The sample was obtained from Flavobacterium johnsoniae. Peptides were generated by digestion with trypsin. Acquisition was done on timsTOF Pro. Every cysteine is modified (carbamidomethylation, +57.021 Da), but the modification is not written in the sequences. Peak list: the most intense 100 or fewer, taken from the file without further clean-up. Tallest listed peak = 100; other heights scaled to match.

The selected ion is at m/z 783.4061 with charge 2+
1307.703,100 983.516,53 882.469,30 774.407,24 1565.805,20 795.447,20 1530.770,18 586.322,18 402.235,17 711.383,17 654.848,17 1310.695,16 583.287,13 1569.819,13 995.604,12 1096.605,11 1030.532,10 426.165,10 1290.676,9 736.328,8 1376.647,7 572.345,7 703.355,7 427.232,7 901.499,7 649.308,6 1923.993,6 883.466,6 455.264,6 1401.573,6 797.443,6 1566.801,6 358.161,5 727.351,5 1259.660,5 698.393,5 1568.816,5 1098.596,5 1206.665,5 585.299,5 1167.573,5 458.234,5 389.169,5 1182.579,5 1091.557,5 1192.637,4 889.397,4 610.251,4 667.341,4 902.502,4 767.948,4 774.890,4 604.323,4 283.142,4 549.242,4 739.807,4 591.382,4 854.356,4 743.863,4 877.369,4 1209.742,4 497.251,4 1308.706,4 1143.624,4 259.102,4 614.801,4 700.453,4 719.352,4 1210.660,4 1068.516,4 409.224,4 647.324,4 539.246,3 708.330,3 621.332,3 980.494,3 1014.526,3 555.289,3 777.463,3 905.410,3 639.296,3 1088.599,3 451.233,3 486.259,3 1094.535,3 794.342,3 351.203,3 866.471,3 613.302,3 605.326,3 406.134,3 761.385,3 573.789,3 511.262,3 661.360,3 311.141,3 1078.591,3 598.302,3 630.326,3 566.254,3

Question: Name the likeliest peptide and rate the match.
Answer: GSNPNLTSPLSFGFK
Certainty: secure

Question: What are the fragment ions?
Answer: 351.20: y3+; 585.30: y5+; 698.39: y6+; 795.45: y7+; 882.47: y8+; 983.52: y9+; 1096.61: y10+; 1210.66: y11+; 1307.70: y12+; 711.38: y13++; 259.10: b3+; 583.29: b6+; 1068.52: b11+; 1078.59: y10-H2O+; 1192.64: y11-H2O+; 1290.68: y12-NH3+; 566.25: b6-NH3+; 555.29: a6+; 774.41: precursor-H2O++; 774.89: precursor-NH3++; 1565.81: precursor+; 883.47: y8+ iso1; 1308.71: y12+ iso1; 1566.80: precursor+ iso1

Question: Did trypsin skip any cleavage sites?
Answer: It has none.